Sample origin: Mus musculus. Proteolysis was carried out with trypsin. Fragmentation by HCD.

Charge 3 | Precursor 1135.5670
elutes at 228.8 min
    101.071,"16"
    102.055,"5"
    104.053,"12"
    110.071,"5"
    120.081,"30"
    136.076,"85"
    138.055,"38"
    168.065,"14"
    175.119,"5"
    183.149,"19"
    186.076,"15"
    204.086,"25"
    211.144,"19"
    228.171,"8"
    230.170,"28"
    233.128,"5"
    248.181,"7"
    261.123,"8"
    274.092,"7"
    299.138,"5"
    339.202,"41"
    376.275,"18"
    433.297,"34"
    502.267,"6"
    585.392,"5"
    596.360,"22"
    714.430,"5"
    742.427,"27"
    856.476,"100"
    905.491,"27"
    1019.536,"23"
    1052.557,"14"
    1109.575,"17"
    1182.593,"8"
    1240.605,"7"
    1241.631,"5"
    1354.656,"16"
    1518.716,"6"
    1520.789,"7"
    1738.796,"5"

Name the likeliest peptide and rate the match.
(+229.16)-VGNIEYFGMGGYYGFPLQYYPYYGK(+229.16) [firm, 99%]

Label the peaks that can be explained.
376.275 is y1 | 433.297 is y2 | 596.360 is y3 | 856.476 is y5 | 1019.536 is y6 | 1182.593 is y7 | 1520.789 is y10 | 742.427 is b5 | 905.491 is b6 | 1052.557 is b7 | 1109.575 is b8 | 1240.605 is b9 | 1354.656 is b11 | 714.430 is a5 | 183.149 is PL-CO internal | 211.144 is PL internal | 233.128 is YP-CO internal | 261.123 is YP internal | 339.202 is PLQ internal | 502.267 is PLQY internal | 101.071 is immonium Q | 102.055 is immonium E | 104.053 is immonium M | 120.081 is immonium F | 136.076 is immonium Y | 230.170 is whole tag

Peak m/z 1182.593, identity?
Identity of m/z 1182.593: y7 - the last 7 residues (YYPYYGK), charge 1+.